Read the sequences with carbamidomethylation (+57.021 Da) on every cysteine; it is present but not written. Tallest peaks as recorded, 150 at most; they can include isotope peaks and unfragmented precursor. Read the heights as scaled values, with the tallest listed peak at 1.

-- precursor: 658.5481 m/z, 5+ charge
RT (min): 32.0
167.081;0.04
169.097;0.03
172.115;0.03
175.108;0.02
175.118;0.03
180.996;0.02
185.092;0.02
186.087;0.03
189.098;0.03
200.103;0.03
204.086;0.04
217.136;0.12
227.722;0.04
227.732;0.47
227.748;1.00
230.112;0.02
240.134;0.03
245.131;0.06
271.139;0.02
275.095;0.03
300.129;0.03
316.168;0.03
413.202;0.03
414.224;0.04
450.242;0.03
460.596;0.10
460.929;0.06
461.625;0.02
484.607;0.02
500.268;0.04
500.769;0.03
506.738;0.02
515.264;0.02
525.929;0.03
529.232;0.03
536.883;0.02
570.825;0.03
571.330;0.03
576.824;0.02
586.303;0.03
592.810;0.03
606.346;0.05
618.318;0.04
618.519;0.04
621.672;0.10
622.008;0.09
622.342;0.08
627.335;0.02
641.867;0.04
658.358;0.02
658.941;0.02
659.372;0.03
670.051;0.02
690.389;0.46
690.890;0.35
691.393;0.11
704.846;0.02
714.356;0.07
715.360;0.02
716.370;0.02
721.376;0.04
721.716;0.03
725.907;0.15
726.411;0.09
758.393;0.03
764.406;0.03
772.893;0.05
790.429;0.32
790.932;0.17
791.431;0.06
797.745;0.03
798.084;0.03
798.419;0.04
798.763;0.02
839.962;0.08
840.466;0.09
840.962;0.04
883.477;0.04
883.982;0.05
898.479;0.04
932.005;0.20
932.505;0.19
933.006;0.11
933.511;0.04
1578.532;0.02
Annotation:
175.118	y_1
570.825	y_10++
606.346	y_11++
641.867	y_12++
690.389	y_13++
460.596	y_13+++
725.907	y_14++
839.962	y_16++
883.477	y_17++
932.005	y_18++
621.672	y_18+++
721.376	y_22+++
797.745	y_24+++
245.131	b_2
316.168	b_3
515.264	b_5
586.303	b_6
714.356	b_7
898.479	b_9
217.136	a_2
167.081	internal PS-H2O
169.097	internal AP
185.092	internal PS
186.087	internal QG
200.103	internal AQ
230.112	internal TQ
240.134	internal APA
271.139	internal AAQ
300.129	internal QGGG
413.202	internal PSVE
460.929	y_13+++ isotope
571.330	y_10++ isotope
622.008	y_18+++ isotope
622.342	y_18+++ 2nd isotope
690.890	y_13++ isotope
691.393	y_13++ 2nd isotope
715.360	b_7 isotope
721.716	y_22+++ isotope
726.411	y_14++ isotope
798.084	y_24+++ isotope
798.419	y_24+++ 2nd isotope
840.466	y_16++ isotope
840.962	y_16++ 2nd isotope
883.982	y_17++ isotope
932.505	y_18++ isotope
933.006	y_18++ 2nd isotope
933.511	y_18++ 3rd isotope
Proposed peptides:
#1 MLAAQAQLATQGGGQPSVEAPAAPRPTATQLTR	confident
Mods: none
Mass error: -0.1 ppm
Intensity explained: 54%
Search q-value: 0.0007

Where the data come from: Protease: trypsin. The fragmentation method was HCD.